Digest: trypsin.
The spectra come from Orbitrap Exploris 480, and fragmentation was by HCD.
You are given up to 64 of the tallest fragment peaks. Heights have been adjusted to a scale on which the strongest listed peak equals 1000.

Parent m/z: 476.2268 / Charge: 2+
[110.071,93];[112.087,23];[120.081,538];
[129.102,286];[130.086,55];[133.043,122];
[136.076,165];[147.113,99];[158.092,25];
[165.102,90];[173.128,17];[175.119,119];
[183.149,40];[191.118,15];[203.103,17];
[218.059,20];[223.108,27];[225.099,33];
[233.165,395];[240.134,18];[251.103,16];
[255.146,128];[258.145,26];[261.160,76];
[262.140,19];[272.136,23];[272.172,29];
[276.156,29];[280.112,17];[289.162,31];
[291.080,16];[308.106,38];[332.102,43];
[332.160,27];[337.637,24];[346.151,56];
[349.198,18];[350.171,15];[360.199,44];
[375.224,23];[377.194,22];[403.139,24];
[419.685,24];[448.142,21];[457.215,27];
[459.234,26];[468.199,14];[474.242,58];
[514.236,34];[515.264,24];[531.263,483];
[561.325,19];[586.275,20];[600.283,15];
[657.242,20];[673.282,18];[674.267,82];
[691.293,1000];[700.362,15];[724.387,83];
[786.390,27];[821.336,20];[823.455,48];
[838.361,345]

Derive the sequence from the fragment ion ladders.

Precursor m/z 476.2268 at 2+ works out to 950.439 Da neutral mass.

From the C-terminus, the y series, with water plus one proton (19.018) as its origin:
y1 175.119: +156.101 = R
y2 289.162: +114.043 = N
y3 360.199: +71.037 = A
y4 474.242: +114.043 = N
y5 531.263: +57.021 = G
y6 691.293: +160.030 = C(+57.02)
y7 838.361: +147.068 = F
The gap from the last y ion to the whole peptide (MH+) is 113.09, which corresponds to L/I

The spectrum matches IFC(+57.02)GNANR, whose calculated mass is 950.439 Da. Note that the steps do not separate L from I.

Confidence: confident, 99%
Annotated peaks:
175.12	y1 +R
289.16	y2 +N
360.20	y3 +A
474.24	y4 +N
531.26	y5 +G
691.29	y6 +C(+57.02)
346.15	y6++
838.36	y7 +F
419.69	y7++
261.16	b2 +IF
158.09	y1-NH3
272.14	y2-NH3
457.22	y4-NH3
514.24	y5-NH3
674.27	y6-NH3
337.64	y6-NH3++
821.34	y7-NH3
233.17	a2
218.06	int C(+57.02)G
280.11	int FC(+57.02)-CO
308.11	int FC(+57.02)
332.10	int C(+57.02)GN
403.14	int C(+57.02)GNA
112.09	imm(R-NH3)
120.08	imm(F)
133.04	imm(C(cam))